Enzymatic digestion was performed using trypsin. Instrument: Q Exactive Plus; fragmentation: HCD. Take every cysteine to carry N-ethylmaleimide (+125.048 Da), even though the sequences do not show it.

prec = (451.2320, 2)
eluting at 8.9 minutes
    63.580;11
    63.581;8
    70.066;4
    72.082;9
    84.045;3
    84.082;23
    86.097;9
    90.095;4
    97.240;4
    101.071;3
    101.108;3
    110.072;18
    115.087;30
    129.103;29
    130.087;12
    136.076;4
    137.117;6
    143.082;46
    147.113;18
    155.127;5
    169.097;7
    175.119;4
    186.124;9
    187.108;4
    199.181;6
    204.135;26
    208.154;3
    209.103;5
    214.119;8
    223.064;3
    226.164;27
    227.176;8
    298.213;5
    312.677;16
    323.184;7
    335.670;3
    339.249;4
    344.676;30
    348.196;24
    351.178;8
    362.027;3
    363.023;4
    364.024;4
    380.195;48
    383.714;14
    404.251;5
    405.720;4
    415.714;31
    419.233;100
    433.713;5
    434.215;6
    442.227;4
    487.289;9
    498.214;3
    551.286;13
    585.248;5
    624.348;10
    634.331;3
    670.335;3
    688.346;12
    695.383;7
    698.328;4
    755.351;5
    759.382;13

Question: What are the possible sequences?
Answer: AAAHM[Oxidation]SLGK (99%)

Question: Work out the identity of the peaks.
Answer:
| m/z | ion |
|---|---|
| 147.11 | y1 |
| 204.14 | y2 |
| 404.25 | y4 |
| 551.29 | y5 |
| 688.35 | y6 |
| 344.68 | y6^2 |
| 759.38 | y7 |
| 380.20 | y7^2 |
| 415.71 | y8^2 |
| 143.08 | b2 |
| 214.12 | b3 |
| 351.18 | b4 |
| 498.21 | b5 |
| 585.25 | b6 |
| 698.33 | b7 |
| 755.35 | b8 |
| 129.10 | y1-18 |
| 130.09 | y1-17 |
| 187.11 | y2-17 |
| 487.29 | y5-64 |
| 624.35 | y6-64 |
| 670.34 | y6-18 |
| 312.68 | y6-64^2 |
| 335.67 | y6-18^2 |
| 695.38 | y7-64 |
| 348.20 | y7-64^2 |
| 383.71 | y8-64^2 |
| 434.22 | b5-64 |
| 634.33 | b7-64 |
| 115.09 | a2 |
| 186.12 | a3 |
| 323.18 | a4 |
| 419.23 | prec-64^2 |
| 442.23 | prec-18^2 |
| 209.10 | int(AH) |
| 84.08 | K-17 immonium |
| 86.10 | L/I immonium |
| 101.11 | K immonium |
| 110.07 | H immonium |